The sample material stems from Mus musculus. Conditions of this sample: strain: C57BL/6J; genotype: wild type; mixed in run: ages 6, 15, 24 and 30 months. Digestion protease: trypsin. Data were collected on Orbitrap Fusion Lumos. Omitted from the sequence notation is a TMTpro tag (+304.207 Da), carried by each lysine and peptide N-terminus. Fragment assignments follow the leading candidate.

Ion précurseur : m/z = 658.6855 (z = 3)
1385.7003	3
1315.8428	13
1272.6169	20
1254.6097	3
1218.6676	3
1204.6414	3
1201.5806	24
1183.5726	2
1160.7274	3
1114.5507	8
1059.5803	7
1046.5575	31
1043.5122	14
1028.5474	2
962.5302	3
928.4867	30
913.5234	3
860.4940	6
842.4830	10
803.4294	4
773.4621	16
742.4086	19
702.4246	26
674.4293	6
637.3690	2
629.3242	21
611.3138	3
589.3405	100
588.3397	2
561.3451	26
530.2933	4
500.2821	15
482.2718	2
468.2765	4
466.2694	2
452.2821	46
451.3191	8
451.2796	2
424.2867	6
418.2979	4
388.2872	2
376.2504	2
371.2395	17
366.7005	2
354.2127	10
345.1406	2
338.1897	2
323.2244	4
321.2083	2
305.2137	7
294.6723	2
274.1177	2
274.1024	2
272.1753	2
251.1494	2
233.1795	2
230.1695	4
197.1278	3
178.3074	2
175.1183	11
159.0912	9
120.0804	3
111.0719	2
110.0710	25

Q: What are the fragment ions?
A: 175.1183 y(1), 371.2395 y(3), 500.2821 y(4), 629.3242 y(5), 742.4086 y(6), 928.4867 y(7), 1043.5122 y(8), 1114.5507 y(9), 1201.5806 y(10), 1272.6169 y(11), 1385.7003 y(12), 452.2821 b(1), 589.3405 b(2), 702.4246 b(3), 773.4621 b(4), 860.4940 b(5), 466.2694 b(6)++, 1046.5575 b(7), 354.2127 y(3)-NH3, 482.2718 y(4)-H2O, 611.3138 y(5)-H2O, 1183.5726 y(10)-H2O, 1254.6097 y(11)-H2O, 842.4830 b(5)-H2O, 913.5234 b(6)-H2O, 1028.5474 b(7)-H2O, 424.2867 a(1), 561.3451 a(2), 674.4293 a(3), 197.1278 PV internal, 251.1494 HL internal, 274.1024 SAD internal, 345.1406 ASAD internal, 110.0710 Imm-H, 120.0804 Imm-F, 159.0912 Imm-W, 305.2137 whole tag

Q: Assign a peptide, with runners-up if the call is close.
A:
1. FHLASADWIEEPVR [0.99]

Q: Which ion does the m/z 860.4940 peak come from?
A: That's b(5) at m/z 860.4940, in other words the first 5 residues (FHLAS), charge 1+.